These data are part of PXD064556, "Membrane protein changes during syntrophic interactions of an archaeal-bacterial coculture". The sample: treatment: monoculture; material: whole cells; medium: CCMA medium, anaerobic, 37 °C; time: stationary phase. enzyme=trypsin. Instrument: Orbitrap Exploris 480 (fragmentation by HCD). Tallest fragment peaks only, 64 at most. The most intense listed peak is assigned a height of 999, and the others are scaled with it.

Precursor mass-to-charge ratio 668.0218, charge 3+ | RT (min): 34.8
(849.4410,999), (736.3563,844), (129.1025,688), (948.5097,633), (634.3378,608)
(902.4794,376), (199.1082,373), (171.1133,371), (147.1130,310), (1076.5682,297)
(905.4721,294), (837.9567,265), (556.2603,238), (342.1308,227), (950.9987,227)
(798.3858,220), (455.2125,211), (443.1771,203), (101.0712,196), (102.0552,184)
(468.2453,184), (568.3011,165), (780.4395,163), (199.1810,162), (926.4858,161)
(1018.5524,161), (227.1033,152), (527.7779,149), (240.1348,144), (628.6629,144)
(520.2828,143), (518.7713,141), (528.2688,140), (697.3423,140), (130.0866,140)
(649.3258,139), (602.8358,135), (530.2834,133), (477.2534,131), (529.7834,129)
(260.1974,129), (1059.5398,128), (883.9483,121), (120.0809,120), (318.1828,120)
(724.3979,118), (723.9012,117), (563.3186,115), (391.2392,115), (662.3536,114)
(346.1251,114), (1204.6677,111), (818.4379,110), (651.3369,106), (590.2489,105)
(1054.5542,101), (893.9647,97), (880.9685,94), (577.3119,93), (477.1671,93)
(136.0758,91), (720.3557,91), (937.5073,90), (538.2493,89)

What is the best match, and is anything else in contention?
TPEDLIEKQVLSEEMIK
Probability: 99%

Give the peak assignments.
  849.44 y7
  736.36 y6
  129.10 y1-H2O
  948.51 y8
  634.34 y16+++
  902.48 y15++
  199.11 b2
  171.11 a2
  147.11 y1
  1076.57 y9
  837.96 y14++
  556.26 b5
  342.13 internal PED
  951.00 y16++
  798.39 b7
  455.21 internal PEDL
  443.18 b4
  101.07 immonium Q
  102.06 immonium E
  568.30 b10-H2O++
  780.44 y13++
  926.49 b8
  227.10 internal PE
  527.78 b9++
  520.28 y4
  518.77 b9-H2O++
  528.27 a5
  697.34 internal PEDLIE
  130.09 y1-NH3
  649.33 y5
  602.84 y10++
  530.28 y9-NH3++
  529.78 y9-H2O++
  260.20 y2
  1059.54 y9-NH3
  724.40 y12++ isotope
  723.90 y12++
  391.24 y3
  662.35 p-NH3+++
  346.13 internal SEE
  1204.67 y10
  651.34 b6-H2O
  1054.55 b9
  893.96 y15-NH3++
  577.31 b10++
  477.17 internal SEEM
  538.25 b5-H2O